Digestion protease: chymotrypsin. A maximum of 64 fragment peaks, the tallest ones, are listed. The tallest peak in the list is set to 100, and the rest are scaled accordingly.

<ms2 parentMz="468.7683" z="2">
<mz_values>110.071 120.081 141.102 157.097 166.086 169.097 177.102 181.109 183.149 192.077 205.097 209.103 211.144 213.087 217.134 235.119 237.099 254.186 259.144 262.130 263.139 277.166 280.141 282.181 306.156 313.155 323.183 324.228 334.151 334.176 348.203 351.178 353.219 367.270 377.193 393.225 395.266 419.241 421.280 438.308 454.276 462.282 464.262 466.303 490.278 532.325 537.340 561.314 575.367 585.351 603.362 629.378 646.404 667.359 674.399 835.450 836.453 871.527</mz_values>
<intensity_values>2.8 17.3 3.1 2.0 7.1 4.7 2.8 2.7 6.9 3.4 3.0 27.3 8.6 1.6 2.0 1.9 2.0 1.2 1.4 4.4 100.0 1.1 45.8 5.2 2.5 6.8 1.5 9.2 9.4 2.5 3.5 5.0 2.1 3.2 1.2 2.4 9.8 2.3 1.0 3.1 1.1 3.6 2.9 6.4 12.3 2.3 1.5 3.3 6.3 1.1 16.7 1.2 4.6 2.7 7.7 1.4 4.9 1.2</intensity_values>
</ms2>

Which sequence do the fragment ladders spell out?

The neutral mass calculated from the precursor m/z 468.7683 and charge 2+ is 935.522 Da.

The y series goes from the C-terminus, and its starting value is water plus a proton (19.018):
y1 166.086: +147.068 = F
y2 263.139: +97.053 = P
y3 334.176: +71.037 = A
How far from the last y ion to MH+? 602.35 = a stretch of undetermined residues

b ions read from the N-terminal end; the starting point is a proton (1.007):
b2 209.103: +208.096 = a gap that could be A + H
b3 280.141: +71.038 = A
b4 377.193: +97.052 = P
b5 490.278: +113.085 = L/I
b6 603.362: +113.084 = L/I
b7 674.399: +71.037 = A
Subtract the last b ion from the whole peptide (MH+, less water): 244.12 = a gap that could be F + P, or L/I + M

From these steps alone: [gap 208.096]APLLAPF. L stands for leucine or isoleucine, which have the same mass.

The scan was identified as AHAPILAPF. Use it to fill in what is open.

- AH: calculated 208.096, observed 208.096
The whole peptide comes to 935.523 Da, against 935.522 measured.

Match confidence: very strong
Peak identities:
H immonium: 110.071
F immonium: 120.081
int. AP-CO: 141.102
y(1): 166.086
int. AP: 169.097
a(2): 181.109
int. PI-CO: 183.149
b(2): 209.103
int. PI: 211.144
b(3)-H2O: 262.130
y(2): 263.139
b(3): 280.141
int. API: 282.181
int. HAP: 306.156
int. PIL: 324.228
y(3): 334.176
b(4): 377.193
int. APIL: 395.266
int. HAPI: 419.241
a(5): 462.282
b(5): 490.278
a(6): 575.367
b(6)-H2O: 585.351
b(6): 603.362
a(7): 646.404
b(7): 674.399